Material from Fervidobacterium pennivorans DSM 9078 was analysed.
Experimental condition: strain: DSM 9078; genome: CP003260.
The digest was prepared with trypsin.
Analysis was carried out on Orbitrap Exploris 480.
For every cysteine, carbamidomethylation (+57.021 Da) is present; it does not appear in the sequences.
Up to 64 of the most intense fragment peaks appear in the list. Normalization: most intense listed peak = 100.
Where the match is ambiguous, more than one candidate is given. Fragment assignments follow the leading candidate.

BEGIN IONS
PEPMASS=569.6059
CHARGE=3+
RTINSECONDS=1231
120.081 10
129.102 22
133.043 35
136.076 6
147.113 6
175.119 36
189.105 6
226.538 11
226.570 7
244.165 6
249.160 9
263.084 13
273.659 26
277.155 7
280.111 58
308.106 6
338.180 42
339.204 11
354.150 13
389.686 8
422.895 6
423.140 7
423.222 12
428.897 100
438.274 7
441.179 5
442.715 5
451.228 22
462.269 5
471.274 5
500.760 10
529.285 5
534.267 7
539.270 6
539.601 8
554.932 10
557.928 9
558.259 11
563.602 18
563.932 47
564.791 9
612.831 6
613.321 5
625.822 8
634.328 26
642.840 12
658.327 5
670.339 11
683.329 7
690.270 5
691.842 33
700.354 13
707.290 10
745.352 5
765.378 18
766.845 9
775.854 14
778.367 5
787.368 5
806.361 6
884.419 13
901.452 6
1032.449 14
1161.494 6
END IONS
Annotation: 175.119: y1, 273.659: y4^2+, 338.180: y5^2+, 901.452: y7, 451.228: y7^2+, 500.760: y8^2+, 642.840: y10^2+, 428.897: y10^3+, 700.354: y11^2+, 308.106: b2, 707.290: b5, 354.150: b5^2+, 806.361: b6, 1032.449: b8, 1161.494: b9, 766.845: b12^2+, 529.285: y4-NH3, 658.327: y5-NH3, 787.368: y6-NH3, 884.419: y7-NH3, 442.715: y7-NH3^2+, 634.328: y10-NH3^2+, 691.842: y11-NH3^2+, 765.378: y12-NH3^2+, 690.270: b5-NH3, 133.043: a1, 280.111: a2, 778.367: a6, 563.602: parent-H2O^3+, 563.932: parent-NH3^3+, 120.081: Imm-F
Shortlist:
#1 CFDQRVPEETNRR: 0.99
Molecular formula: C69H111N25O24S
Monoisotopic mass: 1705.7955 Da
Precursor mass error: +0.2 ppm
Intensity explained: 69%
Backbone bonds with an ion: 7 of 12
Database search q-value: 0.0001
Protein's organism: Fervidobacterium pennivorans
Order taken from the database: C1-F2, Q4-R5, P7-E8, T10-R12